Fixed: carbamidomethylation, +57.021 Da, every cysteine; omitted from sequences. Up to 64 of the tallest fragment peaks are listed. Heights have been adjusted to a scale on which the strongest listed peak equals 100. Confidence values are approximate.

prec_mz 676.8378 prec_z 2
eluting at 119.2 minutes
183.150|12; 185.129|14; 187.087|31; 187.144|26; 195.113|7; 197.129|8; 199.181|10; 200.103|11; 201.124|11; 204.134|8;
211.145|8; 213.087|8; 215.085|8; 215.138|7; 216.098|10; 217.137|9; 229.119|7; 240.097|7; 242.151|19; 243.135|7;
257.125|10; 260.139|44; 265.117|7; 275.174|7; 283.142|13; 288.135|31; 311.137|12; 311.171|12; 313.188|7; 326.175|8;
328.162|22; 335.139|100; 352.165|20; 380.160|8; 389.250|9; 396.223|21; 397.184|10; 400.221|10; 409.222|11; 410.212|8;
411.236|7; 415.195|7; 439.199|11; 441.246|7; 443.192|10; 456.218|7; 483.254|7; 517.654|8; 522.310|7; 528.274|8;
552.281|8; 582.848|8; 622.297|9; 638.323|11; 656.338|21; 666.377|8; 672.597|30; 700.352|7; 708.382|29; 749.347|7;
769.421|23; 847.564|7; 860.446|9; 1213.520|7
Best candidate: LSQAGAQLMTWF
How sure: fairly high
Modifications: none | Chemical formula: C62H93N15O17S | Calculated monoisotopic mass: 1351.6595 Da | Precursor mass error: +1.2 ppm | Matched intensity: 14% | Precursor neutral mass: 1351.661 Da | Order not fixed by the main ion series: L1-S2, Q3-A4, G5-A6, M9-T10, W11-F12
Assigned peaks: 201.124: b2, 311.171: b3-H2O, 352.165: y2, 400.221: b4, 528.274: b6, 638.323: b7-H2O, 656.338: b7, 769.421: b8

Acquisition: Sample conditions: organism: Escherichia coli prey with Bdellovibrio bacteriovorus predator; strain: B. bacteriovorus HD100 Δbd0875 on E. coli S17-1; material: empty bdelloplasts enriched by Percoll gradient; genotype: predator deletion of bd0875 (MIDAS adhesin). The digesting enzyme was trypsin. Instrument: Q Exactive (fragmentation by HCD).